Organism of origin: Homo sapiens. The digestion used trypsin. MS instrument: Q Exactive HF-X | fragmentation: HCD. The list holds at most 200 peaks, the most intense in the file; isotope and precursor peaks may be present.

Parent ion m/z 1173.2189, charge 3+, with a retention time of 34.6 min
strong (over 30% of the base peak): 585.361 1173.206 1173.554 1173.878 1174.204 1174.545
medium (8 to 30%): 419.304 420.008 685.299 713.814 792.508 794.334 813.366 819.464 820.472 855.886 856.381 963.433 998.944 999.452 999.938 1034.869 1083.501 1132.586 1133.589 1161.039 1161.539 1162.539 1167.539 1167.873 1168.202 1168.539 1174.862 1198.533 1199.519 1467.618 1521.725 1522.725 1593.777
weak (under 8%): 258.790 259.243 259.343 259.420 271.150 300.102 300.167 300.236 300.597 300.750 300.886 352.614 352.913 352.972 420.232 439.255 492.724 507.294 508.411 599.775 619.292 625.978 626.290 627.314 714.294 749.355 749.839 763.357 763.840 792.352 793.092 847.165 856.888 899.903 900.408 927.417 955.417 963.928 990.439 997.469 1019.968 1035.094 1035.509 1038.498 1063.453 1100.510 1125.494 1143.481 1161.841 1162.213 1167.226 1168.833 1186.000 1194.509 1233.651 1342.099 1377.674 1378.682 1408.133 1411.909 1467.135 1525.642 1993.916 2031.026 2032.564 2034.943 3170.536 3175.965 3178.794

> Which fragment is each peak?
585.361: y5
819.464: y7 +PH
1132.586: y10 +PSE
1233.651: y11 +T
1377.674: y13 +GS
1521.725: y15 +GS
271.150: b2 +NR
619.292: b6
813.366: b8 +GH
927.417: b9 +N
492.724: b10(2+) +G
1083.501: b11 +V
1198.533: b12 +D
599.775: b12(2+)
685.299: b14(2+) +GN
713.814: b15(2+) +G
763.357: b16(2+) +V
855.886: b18(2+) +GQ
963.433: b20(2+) +SQ
998.944: b21(2+) +A
1467.135: b31(2+)
990.439: b21-NH3(2+)
1167.226: parent-H2O(3+)
1167.539: parent-NH3(3+)
439.255: int PVLE
820.472: y7 isotope
856.381: b18(2+) isotope
856.888: b18(2+) 2nd isotope
963.928: b20(2+) isotope
999.452: b21(2+) isotope
1133.589: y10 isotope
1167.873: parent-NH3(3+) isotope
1168.202: parent-NH3(3+) 2nd isotope
1168.539: parent-NH3(3+) 3rd isotope
1378.682: y13 isotope
1522.725: y15 isotope

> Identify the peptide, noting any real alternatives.
NRGSGFGHNGVDGNGVGQSQAGSGSTPSEPHPVLEK
Assignment confidence: 0.99

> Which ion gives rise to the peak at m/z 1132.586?
That peak, m/z 1132.586, is y10: the last 10 residues (PSEPHPVLEK), charge 1+.

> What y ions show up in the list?
y5, y7, y10, y11, y13 and y15.